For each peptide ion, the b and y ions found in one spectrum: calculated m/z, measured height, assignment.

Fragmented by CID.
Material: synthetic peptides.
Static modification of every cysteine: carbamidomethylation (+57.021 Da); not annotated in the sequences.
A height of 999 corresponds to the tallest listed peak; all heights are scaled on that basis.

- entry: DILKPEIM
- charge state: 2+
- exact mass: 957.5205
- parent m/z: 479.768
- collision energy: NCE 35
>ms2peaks
(150.058, 130) <y1>
(229.118, 30) <b2>
(263.142, 120) <y2>
(342.202, 20) <b3>
(348.700, 30) <b6^2>
(365.712, 30) <y6^2>
(392.185, 50) <y3>
(405.242, 260) <b7^2>
(422.254, 20) <y7^2>
(470.297, 999) <b4>
(489.238, 400) <y4>
(567.350, 30) <b5>
(696.393, 200) <b6>
(730.417, 30) <y6>
(809.477, 609) <b7>
$$$$

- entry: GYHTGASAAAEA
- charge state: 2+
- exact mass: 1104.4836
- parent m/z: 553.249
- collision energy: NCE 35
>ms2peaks
(219.098, 30) <y2>
(290.135, 30) <y3>
(361.172, 20) <y4>
(408.685, 20) <b9^2>
(432.209, 10) <y5>
(444.204, 110) <b10^2>
(459.199, 10) <b4>
(508.725, 999) <b11^2>
(519.241, 10) <y6>
(587.257, 20) <b6>
(674.289, 20) <b7>
(745.326, 40) <b8>
(816.363, 110) <b9>
(887.401, 240) <b10>
$$$$

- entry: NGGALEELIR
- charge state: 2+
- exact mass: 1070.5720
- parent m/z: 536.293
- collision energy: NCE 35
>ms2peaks
(172.072, 70) <b2>
(175.119, 90) <y1>
(229.093, 260) <b3>
(288.203, 190) <y2>
(300.130, 400) <b4>
(386.732, 30) <y6^2>
(401.287, 110) <y3>
(413.214, 220) <b5>
(450.761, 10) <y8^2>
(479.272, 80) <y9^2>
(530.330, 260) <y4>
(659.372, 859) <y5>
(671.299, 40) <b7>
(772.456, 999) <y6>
(784.384, 110) <b8>
(843.493, 200) <y7>
(897.468, 140) <b9>
(900.515, 140) <y8>
(957.536, 20) <y9>
$$$$

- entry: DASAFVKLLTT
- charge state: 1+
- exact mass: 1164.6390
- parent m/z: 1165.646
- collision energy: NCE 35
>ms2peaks
(492.209, 90) <b5>
(575.376, 100) <y5>
(591.277, 160) <b6>
(674.445, 40) <y6>
(719.372, 60) <b7>
(821.513, 10) <y7>
(832.456, 649) <b8>
(892.550, 20) <y8>
(945.540, 999) <b9>
(979.582, 40) <y9>
(1046.588, 729) <b10>
(1050.619, 100) <y10>
$$$$

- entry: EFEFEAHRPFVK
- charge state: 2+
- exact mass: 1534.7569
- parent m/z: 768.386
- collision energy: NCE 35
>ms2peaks
(246.181, 23) <y2>
(277.118, 69) <b2>
(406.161, 80) <b3>
(427.753, 23) <y7^2>
(490.302, 321) <y4>
(492.275, 80) <y8^2>
(553.229, 92) <b4>
(565.809, 299) <y9^2>
(572.265, 11) <b9^2>
(630.330, 161) <y10^2>
(645.799, 103) <b10^2>
(646.404, 402) <y5>
(682.272, 57) <b5>
(695.333, 999) <b11^2>
(703.864, 609) <y11^2>
(753.309, 80) <b6>
(783.462, 253) <y6>
(854.500, 368) <y7>
(890.368, 195) <b7>
(983.542, 241) <y8>
(1046.469, 436) <b8>
(1130.611, 115) <y9>
(1259.653, 34) <y10>
(1290.590, 34) <b10>
(1389.659, 57) <b11>
$$$$

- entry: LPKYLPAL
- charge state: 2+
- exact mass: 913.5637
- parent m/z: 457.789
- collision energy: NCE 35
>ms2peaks
(132.102, 50) <y1>
(203.139, 50) <y2>
(211.144, 70) <b2>
(300.192, 589) <y3>
(339.239, 40) <b3>
(356.723, 130) <b6^2>
(392.242, 999) <b7^2>
(401.247, 829) <y7^2>
(413.276, 80) <y4>
(502.302, 60) <b4>
(576.339, 20) <y5>
(615.386, 639) <b5>
(704.434, 210) <y6>
(712.439, 70) <b6>
(783.476, 519) <b7>
(801.487, 310) <y7>
$$$$

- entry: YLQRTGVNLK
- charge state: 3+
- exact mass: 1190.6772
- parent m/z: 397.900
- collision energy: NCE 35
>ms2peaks
(147.113, 20) <y1>
(260.197, 10) <y2>
(277.155, 140) <b2>
(281.161, 20) <b4^2>
(331.685, 20) <b5^2>
(360.195, 50) <b6^2>
(374.240, 20) <y3>
(458.272, 999) <y8^2>
(466.751, 10) <b8^2>
(473.308, 20) <y4>
(514.814, 220) <y9^2>
(523.293, 40) <b9^2>
(530.330, 40) <y5>
(561.314, 10) <b4>
$$$$